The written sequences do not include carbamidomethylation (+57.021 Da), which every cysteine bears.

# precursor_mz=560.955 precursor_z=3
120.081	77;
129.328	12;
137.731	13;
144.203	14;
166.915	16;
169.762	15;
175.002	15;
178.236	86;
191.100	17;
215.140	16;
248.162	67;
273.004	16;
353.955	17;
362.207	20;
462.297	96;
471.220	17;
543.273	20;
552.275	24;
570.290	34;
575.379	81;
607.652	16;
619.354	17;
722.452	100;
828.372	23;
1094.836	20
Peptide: ENINVEEMFLTITK
Confidence in the match: 0.99
Other contenders: -
Calculated monoisotopic mass: 1679.8440 Da
Matched intensity: 65%
Neutral mass: 1679.843 Da
Identified fragments: 120.08 -> imm F, 215.14 -> int(LT), 248.16 -> y2+, 362.21 -> int(FLT), 462.30 -> y4+, 471.22 -> b4+, 552.28 -> b5-H2O+, 570.29 -> b5+, 575.38 -> y5+, 722.45 -> y6+, 828.37 -> b7+

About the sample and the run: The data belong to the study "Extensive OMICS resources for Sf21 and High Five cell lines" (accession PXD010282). Organisms in this study: Spodoptera frugiperda and Trichoplusia ni. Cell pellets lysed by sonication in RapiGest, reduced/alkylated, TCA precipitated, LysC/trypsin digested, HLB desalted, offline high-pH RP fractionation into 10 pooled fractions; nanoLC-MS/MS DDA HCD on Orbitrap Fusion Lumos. Experimental condition: strain: High Five; material: cells; extract: tryptic peptides, high pH reversed-phase prefractionated; method: MaxQuant Andromeda peak list, HCD FTMS. The peptides come from proteins digested with trypsin. Peaks come from MaxQuant's processed lists, in which most multiply charged fragments are given as 1+.